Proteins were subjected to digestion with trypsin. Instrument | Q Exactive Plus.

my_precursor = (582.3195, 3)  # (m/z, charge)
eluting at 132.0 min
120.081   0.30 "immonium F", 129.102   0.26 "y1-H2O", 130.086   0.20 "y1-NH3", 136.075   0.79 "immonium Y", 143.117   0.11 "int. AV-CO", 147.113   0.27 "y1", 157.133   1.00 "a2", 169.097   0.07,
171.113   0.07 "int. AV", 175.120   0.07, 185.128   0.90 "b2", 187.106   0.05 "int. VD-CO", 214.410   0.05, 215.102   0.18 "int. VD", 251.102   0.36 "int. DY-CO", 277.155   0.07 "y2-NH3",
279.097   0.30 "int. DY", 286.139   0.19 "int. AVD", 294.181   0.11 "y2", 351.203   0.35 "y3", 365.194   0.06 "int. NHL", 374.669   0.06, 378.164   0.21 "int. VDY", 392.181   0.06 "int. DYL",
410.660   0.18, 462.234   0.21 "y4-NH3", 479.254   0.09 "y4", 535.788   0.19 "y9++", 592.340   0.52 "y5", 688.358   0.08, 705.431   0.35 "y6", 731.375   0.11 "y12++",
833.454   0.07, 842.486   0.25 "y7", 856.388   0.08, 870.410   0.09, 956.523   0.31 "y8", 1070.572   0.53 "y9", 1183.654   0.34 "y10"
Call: LAVDYLNNHLLQGFK
Confidence: very high
PTMs: none | Precursor error: +3.4 ppm | Intensity explained: 92% | Bonds covered: 12 of 14 | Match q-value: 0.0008 | Peptide ends: one end was not made by the enzyme | Order not fixed by the main ion series: L1-A2, D4-Y5